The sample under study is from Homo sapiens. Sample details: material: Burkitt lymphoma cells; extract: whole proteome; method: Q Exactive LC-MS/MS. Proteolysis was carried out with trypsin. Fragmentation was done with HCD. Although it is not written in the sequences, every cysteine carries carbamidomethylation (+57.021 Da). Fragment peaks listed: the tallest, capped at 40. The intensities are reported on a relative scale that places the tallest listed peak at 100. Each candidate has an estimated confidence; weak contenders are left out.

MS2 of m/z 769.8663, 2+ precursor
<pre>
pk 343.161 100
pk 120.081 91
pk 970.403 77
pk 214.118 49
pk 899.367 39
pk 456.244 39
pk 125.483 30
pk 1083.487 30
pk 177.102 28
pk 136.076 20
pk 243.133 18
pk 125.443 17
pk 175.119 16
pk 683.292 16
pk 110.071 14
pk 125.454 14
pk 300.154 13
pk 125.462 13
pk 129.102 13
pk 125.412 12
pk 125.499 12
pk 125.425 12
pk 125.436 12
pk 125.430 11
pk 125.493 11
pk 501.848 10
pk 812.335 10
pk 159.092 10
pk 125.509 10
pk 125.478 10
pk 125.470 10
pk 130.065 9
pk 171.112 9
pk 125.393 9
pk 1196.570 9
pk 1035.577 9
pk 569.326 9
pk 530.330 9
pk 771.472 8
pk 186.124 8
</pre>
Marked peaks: y1 (175.119), y5 (683.292), y6 (812.335), y7 (899.367), y8 (970.403), y9 (1083.487), y10 (1196.570), b2 (214.118), b3 (343.161), b4 (456.244), b5 (569.326), a2 (186.124), internal-LE (243.133), imm. F (120.081)
Call: [+43.0058]-GLELIASENFCSR
Chance of being right: 99%
Formula: C64H103N19O23S; Monoisotopic mass: 1537.7195 Da; Error: -0.9 ppm; Share of listed intensity explained: 60%; Bonds covered: 8 of 12; From protein: Serine hydroxymethyltransferase, mitochondrial (SHMT2, P34897); Protein positions: 70-82